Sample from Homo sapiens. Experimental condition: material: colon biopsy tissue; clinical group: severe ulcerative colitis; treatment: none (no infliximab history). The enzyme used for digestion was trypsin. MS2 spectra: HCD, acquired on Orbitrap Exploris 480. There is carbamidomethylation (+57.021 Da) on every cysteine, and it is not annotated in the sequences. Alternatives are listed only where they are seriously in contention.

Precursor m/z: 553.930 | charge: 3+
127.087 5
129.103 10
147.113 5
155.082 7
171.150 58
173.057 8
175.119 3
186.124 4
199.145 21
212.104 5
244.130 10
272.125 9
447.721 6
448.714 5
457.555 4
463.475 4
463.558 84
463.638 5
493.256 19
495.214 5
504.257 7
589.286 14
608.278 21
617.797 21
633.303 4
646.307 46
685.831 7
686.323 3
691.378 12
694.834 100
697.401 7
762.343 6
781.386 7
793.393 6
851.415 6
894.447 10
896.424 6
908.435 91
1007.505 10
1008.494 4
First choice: DGVPGGPGETGKN(+0.98)GGFGR (confident, 99%)
Modified residues: deamidation on N13 | Chemical formula: C69H106N22O26 | Calculated monoisotopic mass: 1658.7649 Da | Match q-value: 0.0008 | Species: Homo sapiens
Peak identities:
* 127.087 = internal PG-CO
* 155.082 = internal PG
* 173.057 = b2
* 175.119 = y1
* 186.124 = internal GK
* 212.104 = internal PGG
* 244.130 = a3
* 272.125 = b3
* 447.721 = y9++
* 463.558 = y15+++
* 493.256 = y5
* 589.286 = y12++
* 608.278 = y6
* 617.797 = y13++
* 646.307 = y14++
* 685.831 = y15-H2O++
* 686.323 = y15-NH3++
* 694.834 = y15++
* 793.393 = y8
* 894.447 = y9